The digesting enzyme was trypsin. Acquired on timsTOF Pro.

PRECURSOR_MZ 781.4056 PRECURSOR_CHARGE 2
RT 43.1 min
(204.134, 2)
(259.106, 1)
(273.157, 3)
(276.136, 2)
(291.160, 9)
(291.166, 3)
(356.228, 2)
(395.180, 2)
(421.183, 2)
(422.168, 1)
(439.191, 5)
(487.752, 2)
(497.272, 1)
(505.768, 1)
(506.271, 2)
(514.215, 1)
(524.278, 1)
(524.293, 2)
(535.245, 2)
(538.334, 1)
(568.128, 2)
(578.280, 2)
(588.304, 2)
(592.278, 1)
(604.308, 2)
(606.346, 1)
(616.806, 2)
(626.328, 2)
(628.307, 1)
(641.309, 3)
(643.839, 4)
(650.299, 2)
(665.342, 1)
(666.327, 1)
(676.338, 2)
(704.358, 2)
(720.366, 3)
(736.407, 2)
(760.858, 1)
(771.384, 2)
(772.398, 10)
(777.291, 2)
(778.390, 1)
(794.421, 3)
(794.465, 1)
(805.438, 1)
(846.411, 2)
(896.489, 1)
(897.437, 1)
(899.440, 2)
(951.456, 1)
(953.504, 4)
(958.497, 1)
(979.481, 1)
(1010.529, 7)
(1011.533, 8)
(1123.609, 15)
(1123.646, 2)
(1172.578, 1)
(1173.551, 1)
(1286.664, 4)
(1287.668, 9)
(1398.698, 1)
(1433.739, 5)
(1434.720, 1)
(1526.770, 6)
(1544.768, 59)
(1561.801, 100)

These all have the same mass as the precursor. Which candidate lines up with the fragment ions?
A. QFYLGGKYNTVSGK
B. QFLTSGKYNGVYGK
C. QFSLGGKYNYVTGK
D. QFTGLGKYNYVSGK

(A)
Series b and y, matched ions: 15 for A, 5 for B, 5 for C and 9 for D.

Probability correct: 0.99
Fragment ions:
204.134	y2
291.166	y3
896.489	y8
953.504	y9
1010.529	y10
505.768	y10(2+)
1123.609	y11
1286.664	y12
643.839	y12(2+)
1433.739	y13
276.136	b2
439.191	b3
666.327	b6
794.421	b7
1172.578	b10
273.157	y3-18
588.304	y6-17
259.106	b2-17
421.183	b3-18
422.168	b3-17
535.245	b4-17
592.278	b5-17
578.280	b10-17(2+)
772.398	prec-18(2+)
1561.801	prec
356.228	internal LGGK
1011.533	y10 13C